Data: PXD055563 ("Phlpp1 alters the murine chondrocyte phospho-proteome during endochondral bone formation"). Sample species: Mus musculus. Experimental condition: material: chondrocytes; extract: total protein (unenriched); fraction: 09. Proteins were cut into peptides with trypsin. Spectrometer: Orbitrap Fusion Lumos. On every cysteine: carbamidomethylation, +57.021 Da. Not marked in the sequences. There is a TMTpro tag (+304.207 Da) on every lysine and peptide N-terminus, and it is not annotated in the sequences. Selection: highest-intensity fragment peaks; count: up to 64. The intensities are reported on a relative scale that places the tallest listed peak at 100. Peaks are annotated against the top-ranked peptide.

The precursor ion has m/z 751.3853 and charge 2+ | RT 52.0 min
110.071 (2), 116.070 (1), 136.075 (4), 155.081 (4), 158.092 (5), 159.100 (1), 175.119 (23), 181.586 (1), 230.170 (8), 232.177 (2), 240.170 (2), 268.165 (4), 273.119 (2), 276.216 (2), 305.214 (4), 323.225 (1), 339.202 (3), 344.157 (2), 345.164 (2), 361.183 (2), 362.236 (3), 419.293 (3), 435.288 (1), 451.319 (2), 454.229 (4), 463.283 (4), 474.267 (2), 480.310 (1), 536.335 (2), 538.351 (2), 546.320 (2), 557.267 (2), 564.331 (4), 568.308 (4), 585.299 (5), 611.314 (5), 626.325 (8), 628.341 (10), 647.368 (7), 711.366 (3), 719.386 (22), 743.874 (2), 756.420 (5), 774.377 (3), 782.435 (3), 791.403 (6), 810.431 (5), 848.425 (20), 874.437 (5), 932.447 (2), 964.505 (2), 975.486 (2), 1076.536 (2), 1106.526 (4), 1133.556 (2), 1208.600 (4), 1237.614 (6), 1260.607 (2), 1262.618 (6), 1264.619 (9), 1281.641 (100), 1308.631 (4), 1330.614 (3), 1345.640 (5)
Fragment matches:
136.075,imm(Y)
158.092,y1-NH3
175.119,y1
268.165,int(PGI)
273.119,y2-NH3
305.214,intact tag
339.202,int(PGIA)
344.157,y3-NH3
361.183,y3
362.236,b1
435.288,a2
454.229,int(PGIAD)
463.283,b2
474.267,y4
536.335,a3
546.320,b3-H2O
564.331,b3
611.314,y6-NH3
628.341,y6
647.368,b4-CH4SO
711.366,b4
719.386,precursor-CH4SO^2
774.377,y7-NH3
791.403,y7
810.431,b5-CH4SO
874.437,b5
964.505,b7-CH4SO
975.486,y9-CH4SO
1076.536,y10-CH4SO
Suggested sequence: GTTM(ox)YPGIADR [50%] or GTTM(ox)YPGLADR [50%]
Measured neutral mass: 1500.756 Da